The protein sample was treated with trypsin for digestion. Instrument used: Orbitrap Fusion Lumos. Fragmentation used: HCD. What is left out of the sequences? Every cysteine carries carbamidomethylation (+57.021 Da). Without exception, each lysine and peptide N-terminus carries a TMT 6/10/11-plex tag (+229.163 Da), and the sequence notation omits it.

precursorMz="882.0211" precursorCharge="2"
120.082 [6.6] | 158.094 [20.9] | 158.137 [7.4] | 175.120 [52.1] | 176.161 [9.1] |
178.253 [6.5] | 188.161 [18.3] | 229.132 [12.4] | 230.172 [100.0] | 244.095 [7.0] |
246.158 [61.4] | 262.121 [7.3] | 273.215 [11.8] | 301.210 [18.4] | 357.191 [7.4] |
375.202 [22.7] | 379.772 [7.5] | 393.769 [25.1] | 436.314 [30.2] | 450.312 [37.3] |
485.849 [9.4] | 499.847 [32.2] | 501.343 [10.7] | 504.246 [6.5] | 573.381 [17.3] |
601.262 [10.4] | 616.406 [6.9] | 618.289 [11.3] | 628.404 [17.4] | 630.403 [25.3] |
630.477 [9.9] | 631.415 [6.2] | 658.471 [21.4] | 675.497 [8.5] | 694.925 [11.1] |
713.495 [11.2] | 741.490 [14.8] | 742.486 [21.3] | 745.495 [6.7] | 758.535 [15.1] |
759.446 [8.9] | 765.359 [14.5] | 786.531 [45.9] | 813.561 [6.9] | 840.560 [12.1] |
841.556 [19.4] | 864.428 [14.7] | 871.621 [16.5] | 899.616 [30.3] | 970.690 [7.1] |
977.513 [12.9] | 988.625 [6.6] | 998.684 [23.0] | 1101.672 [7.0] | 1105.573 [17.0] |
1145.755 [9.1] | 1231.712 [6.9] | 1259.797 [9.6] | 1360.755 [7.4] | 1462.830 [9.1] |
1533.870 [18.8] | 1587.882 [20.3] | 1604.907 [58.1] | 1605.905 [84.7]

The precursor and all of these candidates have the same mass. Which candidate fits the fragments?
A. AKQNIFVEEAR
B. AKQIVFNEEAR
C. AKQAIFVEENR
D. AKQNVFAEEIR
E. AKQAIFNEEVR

Result: B, AKQIVFNEEAR.

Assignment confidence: very strong
Peaks accounted for:
175.12 y1+
246.16 y2+
375.20 y3+
504.25 y4+
618.29 y5+
765.36 y6+
864.43 y7+
977.51 y8+
1105.57 y9+
1462.83 y10+
301.21 b1+
658.47 b2+
786.53 b3+
899.62 b4+
998.68 b5+
499.85 b5++
1145.76 b6+
573.38 b6++
1259.80 b7+
630.40 b7++
694.93 b8++
759.45 b9++
158.09 y1-NH3+
229.13 y2-NH3+
357.19 y3-H2O+
601.26 y5-NH3+
273.22 a1+
630.48 a2+
758.54 a3+
871.62 a4+
970.69 a5+
244.10 internal-NE
262.12 internal-FN
120.08 imm. F
230.17 whole tag